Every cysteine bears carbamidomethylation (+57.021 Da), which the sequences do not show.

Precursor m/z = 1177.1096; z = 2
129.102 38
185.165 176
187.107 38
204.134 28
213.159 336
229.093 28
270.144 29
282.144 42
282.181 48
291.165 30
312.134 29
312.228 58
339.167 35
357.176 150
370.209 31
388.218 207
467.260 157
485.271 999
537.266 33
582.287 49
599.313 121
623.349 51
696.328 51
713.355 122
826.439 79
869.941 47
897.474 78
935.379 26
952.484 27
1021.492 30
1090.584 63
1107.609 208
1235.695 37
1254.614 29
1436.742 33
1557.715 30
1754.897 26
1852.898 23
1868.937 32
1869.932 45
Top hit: VLVSTDGNNW(diox)KPLAINNPPSGK
Match probability: 0.85
PTMs: dioxidation on W10
Elemental formula: C103H165N29O34
Theoretical neutral mass: 2352.2074 Da
Precursor mass error: -1.2 ppm
Cleavages seen: 13 of 21
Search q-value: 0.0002
Observed mass: 2352.205 Da
Annotated peaks:
mz,ion
129.102,y1-H2O
185.165,a2
187.107,y2-NH3
204.134,y2
213.159,b2
229.093,internal-NN
282.144,internal-PPS
282.181,internal-PLA
291.165,y3
312.228,b3
339.167,internal-PPSG
370.209,y4-H2O
388.218,y4
467.260,y5-H2O
485.271,y5
582.287,y6-NH3
599.313,y6
623.349,internal-PLAINN
696.328,y7-NH3
713.355,y7
826.439,y8
869.941,y16++
897.474,y9
1021.492,y19++
1090.584,y11-NH3
1107.609,y11
1235.695,y12
1436.742,y13-NH3
1754.897,b16
1868.937,b17
1869.932,b17 M+1

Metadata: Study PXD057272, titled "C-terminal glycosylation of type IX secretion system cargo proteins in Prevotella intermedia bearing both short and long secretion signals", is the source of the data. The sample originates from Prevotella intermedia ATCC 25611 = DSM 20706. Conditions of this sample: strain: ATCC 25611; medium: brain-heart infusion and tryptic soy broth with hemin, vitamin K and cysteine; time: 24 h growth. The enzyme used for digestion was trypsin. The measurements were made on Orbitrap Fusion Lumos.